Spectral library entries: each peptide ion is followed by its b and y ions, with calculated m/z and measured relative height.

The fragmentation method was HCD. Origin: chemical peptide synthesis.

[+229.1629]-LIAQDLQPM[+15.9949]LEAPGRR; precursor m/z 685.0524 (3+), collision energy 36
175.119 22 y1
243.151 8 y4++
278.669 21 y5++
331.220 1 y2
343.191 2 y6++
343.254 21 b1
388.242 1 y3
399.733 4 y7++
456.338 25 b2
485.294 9 y4
521.777 14 y9++
527.375 18 b3
556.331 10 y5
642.348 11 y11++
655.434 12 b4
770.461 100 b5
798.458 5 y7
855.951 3 y15++
883.545 31 b6
940.019 4 b15++
945.493 1 y8
1011.604 31 b7
1042.546 7 y9

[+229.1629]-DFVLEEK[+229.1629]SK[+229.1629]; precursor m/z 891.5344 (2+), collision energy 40
345.197 100 b1
376.276 44 y1
463.308 33 y2
475.308 5 y4++
492.266 79 b2
539.829 3 y5++
591.334 68 b3
596.371 7 y6++
704.418 37 b4
719.440 12 y8++
820.566 27 y3
833.461 28 b5
949.608 24 y4
962.503 18 b6
1078.651 24 y5
1191.735 31 y6
1290.803 11 y7
1319.761 8 b7
1437.872 9 y8

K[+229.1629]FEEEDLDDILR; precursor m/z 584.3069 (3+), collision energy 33
175.119 37 y1
288.203 8 y2
401.287 41 y3
505.334 100 b2
516.314 41 y4
631.341 83 y5
634.376 62 b3
744.425 45 y6
763.419 29 b4
859.452 44 y7
988.495 9 y8
1007.488 12 b6
1117.537 8 y9

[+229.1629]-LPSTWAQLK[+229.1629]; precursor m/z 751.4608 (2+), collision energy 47
343.254 100 b1
376.276 82 y1
440.307 5 b2
489.360 37 y2
527.339 11 b3
617.418 19 y3
628.387 17 b4
688.456 22 y4
814.466 6 b5
874.535 5 y5
885.503 4 b6
975.582 2 y6
1013.562 3 b7
1159.667 4 y8

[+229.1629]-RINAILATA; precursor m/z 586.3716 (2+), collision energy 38
191.103 39 y2
262.140 4 y3
342.721 29 b4++
386.271 7 b1
399.263 69 b5++
455.805 100 b6++
491.324 68 b7++
541.848 16 b8++
613.398 2 b3
684.435 10 b4
797.519 21 b5
910.604 14 b6
981.641 9 b7

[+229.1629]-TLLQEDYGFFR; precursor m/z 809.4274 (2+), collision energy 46
175.119 84 y1
322.187 14 y2
331.218 100 b1
444.302 81 b2
469.256 6 y3
526.277 13 y4
557.386 51 b3
685.445 23 b4
689.341 75 y5
804.367 9 y6
814.487 8 b5
929.514 29 b6
933.410 2 y7
1061.469 2 y8
1092.578 2 b7
1149.599 2 b8
1174.553 2 y9
1287.637 1 y10

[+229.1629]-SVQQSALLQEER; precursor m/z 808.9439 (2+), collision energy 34
175.119 96 y1
304.162 100 y2
317.202 81 b1
416.271 59 b2
433.204 13 y3
544.329 61 b3
561.263 18 y4
672.388 39 b4
759.420 30 b5
787.431 21 y6
830.457 83 b6
858.468 19 y7
943.541 92 b7
945.500 50 y8
1056.625 46 b8
1073.559 52 y9
1184.684 31 b9
1201.617 57 y10
1300.686 43 y11
1313.726 30 b10
1442.769 32 b11